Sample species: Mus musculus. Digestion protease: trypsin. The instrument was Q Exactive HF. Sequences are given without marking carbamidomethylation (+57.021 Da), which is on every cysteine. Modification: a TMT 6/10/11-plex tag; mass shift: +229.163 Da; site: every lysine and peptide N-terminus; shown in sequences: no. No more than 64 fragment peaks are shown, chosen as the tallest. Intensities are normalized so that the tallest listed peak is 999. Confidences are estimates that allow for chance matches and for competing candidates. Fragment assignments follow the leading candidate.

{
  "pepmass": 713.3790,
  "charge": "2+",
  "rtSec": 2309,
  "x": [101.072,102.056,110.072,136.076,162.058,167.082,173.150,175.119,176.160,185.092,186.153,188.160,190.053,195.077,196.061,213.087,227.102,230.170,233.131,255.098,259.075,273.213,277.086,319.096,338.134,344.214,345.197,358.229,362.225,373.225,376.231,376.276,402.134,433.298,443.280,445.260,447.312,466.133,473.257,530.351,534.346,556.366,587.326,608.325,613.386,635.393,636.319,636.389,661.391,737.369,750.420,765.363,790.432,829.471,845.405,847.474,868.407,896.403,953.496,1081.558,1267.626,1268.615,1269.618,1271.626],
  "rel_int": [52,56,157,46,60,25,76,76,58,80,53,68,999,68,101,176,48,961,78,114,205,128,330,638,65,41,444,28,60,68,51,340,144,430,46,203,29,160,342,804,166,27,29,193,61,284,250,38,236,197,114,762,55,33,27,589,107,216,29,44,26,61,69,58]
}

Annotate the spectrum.
y1 +K at 376.276, y2 +G at 433.298, y3 +P at 530.351, y4 +M at 661.391, y5 +E at 790.432, y6 +Y at 953.496, y7 +Q at 1081.558, b1 +D at 345.197, b2 +Q at 473.257, b3 +Y at 636.319, b4 +E at 765.363, b5 +M at 896.403, a2 at 445.260, a3 at 608.325, a4 at 737.369, a5 at 868.407, Imm-Q at 101.072, Imm-E at 102.056, Imm-Y at 136.076, whole tag at 230.170

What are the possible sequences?
DQYEMPGK
Reliability: confident
Other possibilities: none found

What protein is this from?
Titin (Ttn, A2ASS6), residues 33796 to 33803.